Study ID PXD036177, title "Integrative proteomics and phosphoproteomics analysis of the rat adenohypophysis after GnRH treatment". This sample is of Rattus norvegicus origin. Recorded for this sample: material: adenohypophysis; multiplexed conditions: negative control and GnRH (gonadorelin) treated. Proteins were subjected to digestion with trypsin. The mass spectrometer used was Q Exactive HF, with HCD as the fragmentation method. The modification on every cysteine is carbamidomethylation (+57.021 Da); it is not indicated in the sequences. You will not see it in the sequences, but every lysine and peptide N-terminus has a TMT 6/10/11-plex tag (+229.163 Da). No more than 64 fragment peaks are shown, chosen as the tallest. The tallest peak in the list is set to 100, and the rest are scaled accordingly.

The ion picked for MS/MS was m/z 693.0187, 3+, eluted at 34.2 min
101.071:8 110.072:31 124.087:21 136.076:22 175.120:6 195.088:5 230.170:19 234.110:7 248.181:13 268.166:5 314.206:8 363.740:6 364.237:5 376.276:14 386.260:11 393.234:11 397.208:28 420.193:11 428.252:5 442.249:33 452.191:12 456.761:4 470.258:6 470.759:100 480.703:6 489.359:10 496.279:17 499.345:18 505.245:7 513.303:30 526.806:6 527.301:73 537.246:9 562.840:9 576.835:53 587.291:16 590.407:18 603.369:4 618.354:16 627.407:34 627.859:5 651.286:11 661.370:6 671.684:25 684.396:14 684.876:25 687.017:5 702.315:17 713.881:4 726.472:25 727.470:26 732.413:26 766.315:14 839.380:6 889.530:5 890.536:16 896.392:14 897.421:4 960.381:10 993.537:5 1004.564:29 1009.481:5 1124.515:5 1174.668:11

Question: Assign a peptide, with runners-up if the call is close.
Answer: GVIQVYDLGHDGQGM[Oxidation]SR
Posterior probability: 0.99

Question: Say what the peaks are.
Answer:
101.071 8 immonium Q
110.072 31 immonium H
124.087 21 ?
136.076 22 immonium Y
175.120 6 y1+
195.088 5 ?
230.170 19 intact tag
234.110 7 ?
248.181 13 ?
268.166 5 ?
314.206 8 ?
363.740 6 ?
364.237 5 ?
376.276 14 ?
386.260 11 b2+
393.234 11 ?
397.208 28 ?
420.193 11 y8-CH4SO++
428.252 5 ?
442.249 33 ?
452.191 12 y8++
456.761 4 ?
470.258 6 ?
470.759 100 ?
480.703 6 y9++
489.359 10 ?
496.279 17 ?
499.345 18 b3+
505.245 7 y10-CH4SO++
513.303 30 ?
526.806 6 ?
527.301 73 ?
537.246 9 y10++
562.840 9 ?
576.835 53 ?
587.291 16 y6-CH4SO+
590.407 18 ?
603.369 4 ?
618.354 16 ?
627.407 34 b4+
627.859 5 ?
651.286 11 y6+
661.370 6 ?
671.684 25 precursor-CH4SO+++
684.396 14 ?
684.876 25 ?
687.017 5 precursor-H2O+++
702.315 17 y7-CH4SO+
713.881 4 b11++
726.472 25 b5+
727.470 26 ?
732.413 26 ?
766.315 14 y7+
839.380 6 y8-CH4SO+
889.530 5 b6+
890.536 16 ?
896.392 14 y9-CH4SO+
897.421 4 ?
960.381 10 ?
993.537 5 ?
1004.564 29 b7+
1009.481 5 y10-CH4SO+
1124.515 5 y11-CH4SO+
1174.668 11 b9+

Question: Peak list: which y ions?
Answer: y1, y6, y7, y8, y9 and y10.

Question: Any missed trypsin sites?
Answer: No missed sites.